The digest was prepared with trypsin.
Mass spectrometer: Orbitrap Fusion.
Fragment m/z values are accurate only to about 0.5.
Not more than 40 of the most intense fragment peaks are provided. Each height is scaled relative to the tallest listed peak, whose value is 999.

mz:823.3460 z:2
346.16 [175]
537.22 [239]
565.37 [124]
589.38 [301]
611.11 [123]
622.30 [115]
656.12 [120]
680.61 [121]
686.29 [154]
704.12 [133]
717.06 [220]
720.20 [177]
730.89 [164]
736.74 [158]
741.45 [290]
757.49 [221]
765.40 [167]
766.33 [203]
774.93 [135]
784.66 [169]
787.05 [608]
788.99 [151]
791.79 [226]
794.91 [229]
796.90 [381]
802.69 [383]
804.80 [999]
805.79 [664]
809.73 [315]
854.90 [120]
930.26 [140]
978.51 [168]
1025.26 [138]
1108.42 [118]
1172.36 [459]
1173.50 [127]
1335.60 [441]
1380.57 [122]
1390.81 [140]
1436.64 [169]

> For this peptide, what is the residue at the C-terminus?
It is lysine (K).

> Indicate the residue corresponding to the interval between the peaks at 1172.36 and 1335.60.
They sit 163.24 apart, and that matches tyrosine (Y) (residue mass 163.06).

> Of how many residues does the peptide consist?
Length: 13 residues.

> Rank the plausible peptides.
{"M[Oxidation]YYDQYSGFEAQK": "99%"}

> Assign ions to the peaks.
346.16,y(3)
622.30,y(5)
766.33,y(7)
1172.36,y(10)
1335.60,y(11)
589.38,b(4)
717.06,b(5)
1173.50,y(10) isotope

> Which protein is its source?
Pesticidal crystal protein domain-containing protein (KP509_03G009700, A0A8T2V4X4), residues 384 to 396 (shared; other genes: 6).

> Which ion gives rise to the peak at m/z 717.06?
m/z 717.06: b(5), the first 5 residues (MYYDQ), charge 1+.